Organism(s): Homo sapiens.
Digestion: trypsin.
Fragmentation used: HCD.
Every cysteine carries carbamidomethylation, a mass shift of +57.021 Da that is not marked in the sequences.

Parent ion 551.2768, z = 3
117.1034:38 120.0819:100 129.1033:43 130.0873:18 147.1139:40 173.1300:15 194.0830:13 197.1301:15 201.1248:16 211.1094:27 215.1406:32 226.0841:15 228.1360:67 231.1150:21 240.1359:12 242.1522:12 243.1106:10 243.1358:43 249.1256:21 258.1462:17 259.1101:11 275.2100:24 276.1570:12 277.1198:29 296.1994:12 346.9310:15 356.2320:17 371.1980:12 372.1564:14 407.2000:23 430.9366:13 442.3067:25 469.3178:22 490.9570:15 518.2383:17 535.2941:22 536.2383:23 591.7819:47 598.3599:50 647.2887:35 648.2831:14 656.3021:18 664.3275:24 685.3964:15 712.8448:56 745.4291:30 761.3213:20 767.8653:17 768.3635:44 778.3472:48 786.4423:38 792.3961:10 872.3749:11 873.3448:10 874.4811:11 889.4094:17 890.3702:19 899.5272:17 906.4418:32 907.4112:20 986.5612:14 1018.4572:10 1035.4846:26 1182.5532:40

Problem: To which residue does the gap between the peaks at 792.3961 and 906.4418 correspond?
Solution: The separation is 114.0457, consistent with asparagine (N) at residue mass 114.0429.

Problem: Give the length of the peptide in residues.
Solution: It contains 13 residues.

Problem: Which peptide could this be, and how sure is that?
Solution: VQLEFENQEMEKK (confidence 0.99)

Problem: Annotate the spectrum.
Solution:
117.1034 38 none
120.0819 100 Imm-F
129.1033 43 y1-H2O
130.0873 18 y1-NH3
147.1139 40 y1
173.1300 15 none
194.0830 13 none
197.1301 15 none
201.1248 16 none
211.1094 27 b2-NH3
215.1406 32 internal LE-CO
226.0841 15 none
228.1360 67 b2
231.1150 21 none
240.1359 12 internal EK-H2O
242.1522 12 internal QL
243.1106 10 internal NQ
243.1358 43 internal LE
249.1256 21 internal EF-CO
258.1462 17 internal EK
259.1101 11 internal EF-H2O
275.2100 24 y2
276.1570 12 none
277.1198 29 internal EF
296.1994 12 none
346.9310 15 none
356.2320 17 none
371.1980 12 internal QLE
372.1564 14 internal ENQ
407.2000 23 none
430.9366 13 none
442.3067 25 none
469.3178 22 none
490.9570 15 none
518.2383 17 none
535.2941 22 y4
536.2383 23 none
591.7819 47 y9(2+)
598.3599 50 none
647.2887 35 none
648.2831 14 none
656.3021 18 y10(2+)
664.3275 24 none
685.3964 15 none
712.8448 56 y11(2+)
745.4291 30 none
761.3213 20 none
767.8653 17 y12-H2O(2+)
768.3635 44 y12-NH3(2+)
778.3472 48 none
786.4423 38 none
792.3961 10 y6
872.3749 11 none
873.3448 10 none
874.4811 11 none
889.4094 17 y7-NH3
890.3702 19 none
899.5272 17 none
906.4418 32 y7
907.4112 20 none
986.5612 14 none
1018.4572 10 y8-NH3
1035.4846 26 y8
1182.5532 40 y9

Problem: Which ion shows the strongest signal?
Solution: It is Imm-F at m/z 120.0819: the immonium ion of phenylalanine.